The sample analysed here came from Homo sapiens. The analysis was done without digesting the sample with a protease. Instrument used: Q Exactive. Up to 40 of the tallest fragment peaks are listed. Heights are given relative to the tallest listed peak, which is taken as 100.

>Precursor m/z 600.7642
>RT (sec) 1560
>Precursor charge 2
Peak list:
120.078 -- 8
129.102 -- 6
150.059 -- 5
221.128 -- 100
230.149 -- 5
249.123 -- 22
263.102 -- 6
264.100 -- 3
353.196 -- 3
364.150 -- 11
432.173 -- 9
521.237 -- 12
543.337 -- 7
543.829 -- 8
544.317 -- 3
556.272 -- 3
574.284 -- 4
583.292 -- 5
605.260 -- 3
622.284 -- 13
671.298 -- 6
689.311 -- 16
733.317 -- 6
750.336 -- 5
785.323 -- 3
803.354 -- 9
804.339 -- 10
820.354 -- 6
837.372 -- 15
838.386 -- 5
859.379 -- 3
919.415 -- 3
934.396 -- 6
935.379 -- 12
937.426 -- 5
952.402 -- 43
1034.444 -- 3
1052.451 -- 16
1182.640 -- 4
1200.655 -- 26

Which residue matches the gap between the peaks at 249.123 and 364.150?
A difference of 115.027 is observed; it matches aspartate (D), residue mass 115.027.

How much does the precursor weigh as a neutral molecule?
(m/z − 1.00728) × 2 = 1199.514 Da.

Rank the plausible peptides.
TFDSQTKENM (near certain, 99%)

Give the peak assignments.
221.128 a2 | 952.402 y8 | 249.123 b2 | 837.372 y7 | 622.284 y5 | 935.379 y8-NH3 | 521.237 y4 | 364.150 b3 | 432.173 DSQT internal | 120.078 imm. F | 263.102 FD internal | 934.396 y8-H2O | 820.354 y7-NH3 | 733.317 y6-NH3 | 150.059 y1 | 230.149 TK internal | 937.426 b8 | 750.336 y6 | 605.260 y5-NH3 | 1034.444 b9-NH3 | 264.100 y2 | 919.415 b8-H2O

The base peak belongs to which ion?
The peak at m/z 221.128 is the ion a2, which here means the first 2 residues (TF), charge 1+, minus CO.

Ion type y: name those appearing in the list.
y1, y2, y4, y5, y6, y7 and y8.